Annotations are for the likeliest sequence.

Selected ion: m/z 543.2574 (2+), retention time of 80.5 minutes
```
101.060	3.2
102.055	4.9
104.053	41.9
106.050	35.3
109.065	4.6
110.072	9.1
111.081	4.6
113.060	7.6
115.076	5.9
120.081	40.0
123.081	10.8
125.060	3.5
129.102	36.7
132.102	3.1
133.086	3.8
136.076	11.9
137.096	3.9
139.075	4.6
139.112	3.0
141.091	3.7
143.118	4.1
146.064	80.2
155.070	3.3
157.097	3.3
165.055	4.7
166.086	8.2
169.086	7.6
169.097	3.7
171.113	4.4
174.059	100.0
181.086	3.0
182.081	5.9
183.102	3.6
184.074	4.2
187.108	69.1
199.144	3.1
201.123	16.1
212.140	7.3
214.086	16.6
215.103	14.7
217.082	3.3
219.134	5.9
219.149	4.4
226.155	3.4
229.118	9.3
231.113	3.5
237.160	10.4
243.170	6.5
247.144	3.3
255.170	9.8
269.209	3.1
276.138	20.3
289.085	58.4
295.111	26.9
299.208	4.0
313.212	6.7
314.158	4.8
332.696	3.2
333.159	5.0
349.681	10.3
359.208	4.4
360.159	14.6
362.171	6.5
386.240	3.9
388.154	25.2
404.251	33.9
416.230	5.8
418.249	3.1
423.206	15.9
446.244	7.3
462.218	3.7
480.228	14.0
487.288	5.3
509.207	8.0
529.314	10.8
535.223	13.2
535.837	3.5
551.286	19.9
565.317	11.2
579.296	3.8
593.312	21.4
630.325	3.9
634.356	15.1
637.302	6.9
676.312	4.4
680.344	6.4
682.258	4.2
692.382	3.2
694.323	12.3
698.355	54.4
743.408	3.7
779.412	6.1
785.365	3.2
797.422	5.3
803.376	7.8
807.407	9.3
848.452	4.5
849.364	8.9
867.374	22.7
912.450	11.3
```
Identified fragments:
- 106.05: y1 +S
- 219.13: y2 +L
- 404.25: y4 +KG
- 551.29: y5 +M[Oxidation]
- 698.36: y6 +F
- 349.68: y6^2+
- 797.42: y7 +V
- 912.45: y8 +D
- 174.06: b1 +[Acetyl]-M
- 289.09: b2 +D
- 388.15: b3 +V
- 535.22: b4 +F
- 682.26: b5 +M[Oxidation]
- 867.37: b7 +KG
- 201.12: y2-H2O
- 386.24: y4-H2O
- 487.29: y5-CH4SO
- 634.36: y6-CH4SO
- 680.34: y6-H2O
- 779.41: y7-H2O
- 848.45: y8-CH4SO
- 803.38: b7-CH4SO
- 849.36: b7-H2O
- 146.06: a1
- 360.16: a3
- 143.12: internal-GL-CO
- 171.11: internal-GL
- 187.11: internal-DV-CO
- 215.10: internal-DV
- 219.15: internal-VF-CO
- 247.14: internal-VF
- 276.14: internal-M[Oxidation]K
- 295.11: internal-FM[Oxidation]
- 299.21: internal-KGL
- 333.16: internal-M[Oxidation]KG
- 362.17: internal-DVF
- 423.21: internal-FM[Oxidation]K
- 446.24: internal-M[Oxidation]KGL
- 480.23: internal-FM[Oxidation]KG
- 509.21: internal-DVFM[Oxidation]
- 104.05: imm M
- 120.08: imm F
Candidate: [Acetyl]-MDVFM[Oxidation]KGLS (prob. 99%)
Modified residues: acetylation on the N-terminus and oxidation on M5; Theoretical neutral mass: 1084.4933 Da; Matched intensity: 69%; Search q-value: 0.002; Neutral mass: 1084.500 Da; Residues the ladder does not order: K6-G7

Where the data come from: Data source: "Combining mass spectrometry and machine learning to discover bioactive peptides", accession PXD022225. The specimen is from Mus musculus. Heat-stabilized tissue extracted with 0.5% acetic acid or 6 M urea, 10 kDa MWCO filtration, C8 StageTips, no reduction/alkylation; nano-LC C18 160 min gradient on Q Exactive/QE HF, top6 HCD DDA. Keep in mind that nobody digested this sample with a protease before measuring it. Peptide fragmentation: HCD.